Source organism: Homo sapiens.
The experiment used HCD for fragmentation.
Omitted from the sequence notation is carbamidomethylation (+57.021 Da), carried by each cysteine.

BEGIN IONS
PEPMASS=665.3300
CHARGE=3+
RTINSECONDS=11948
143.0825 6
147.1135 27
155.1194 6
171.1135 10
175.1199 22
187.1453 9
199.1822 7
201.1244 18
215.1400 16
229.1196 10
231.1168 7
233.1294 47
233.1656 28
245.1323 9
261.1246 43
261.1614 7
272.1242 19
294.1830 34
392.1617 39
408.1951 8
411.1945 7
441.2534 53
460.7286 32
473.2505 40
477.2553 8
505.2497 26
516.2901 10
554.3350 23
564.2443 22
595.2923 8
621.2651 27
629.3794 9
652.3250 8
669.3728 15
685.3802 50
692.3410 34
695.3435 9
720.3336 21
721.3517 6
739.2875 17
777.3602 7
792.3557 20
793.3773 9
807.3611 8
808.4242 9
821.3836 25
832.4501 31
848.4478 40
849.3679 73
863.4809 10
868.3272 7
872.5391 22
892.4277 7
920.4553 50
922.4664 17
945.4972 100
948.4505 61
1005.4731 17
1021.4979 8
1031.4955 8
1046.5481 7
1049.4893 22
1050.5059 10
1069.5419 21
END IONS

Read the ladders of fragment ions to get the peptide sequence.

The precursor ion (m/z 665.3300, charge 3+) has a neutral mass of 1992.968 Da.

y-ion series, C-terminus onward, starting at 19.018 (water plus a proton):
y1 147.1135: +128.0957 = K
y2 294.1830: +147.0695 = F
y3 441.2534: +147.0704 = F
y4 554.3350: +113.0816 = L/I
y5 685.3802: +131.0452 = M
y6 848.4478: +163.0676 = Y
y7 945.4972: +97.0494 = P
y8 1046.5481: +101.0509 = T
How far from the last y ion to MH+? 947.43 = an unassigned stretch

b ions in order from the N-terminus, measured from a proton (1.007):
b2 229.1196: +228.1123 = perhaps D + L/I, or E + V, or M + P (order unknown)
b? 792.3557: +563.2361 = an unassigned stretch
b? 849.3679: +57.0122 = G
b? 948.4505: +99.0826 = V
b? 1049.4893: +101.0388 = T

Putting the steps together: <gap 228.1123><gap 563.2361>GVTPYMLFFK. This is not a full sequence. L is written for L/I.

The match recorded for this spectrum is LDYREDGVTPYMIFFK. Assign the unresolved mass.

The gap of 228.1123 is LD, calculated 228.111.
The gap of 563.2361 is YRED, calculated 563.234.
Its calculated mass is 1992.966 Da, and the precursor gives 1992.968.

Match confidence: almost certain
Fragment assignments: 147.11: y1; 201.12: a2; 229.12: b2; 233.13: internal-PY-CO; 233.17: internal-IF-CO; 245.13: internal-MI; 261.12: internal-PY; 261.16: internal-IF; 272.12: internal-DGV; 294.18: y2; 408.20: internal-YMI; 441.25: y3; 473.25: y7++; 505.25: internal-PYMI; 554.34: y4; 564.24: internal-DYRE; 685.38: y5; 777.36: b13++; 792.36: b6; 821.38: a7; 848.45: y6; 849.37: b7; 920.46: a8; 945.50: y7; 948.45: b8; 1021.50: a9; 1031.50: b9-H2O; 1046.55: y8; 1049.49: b9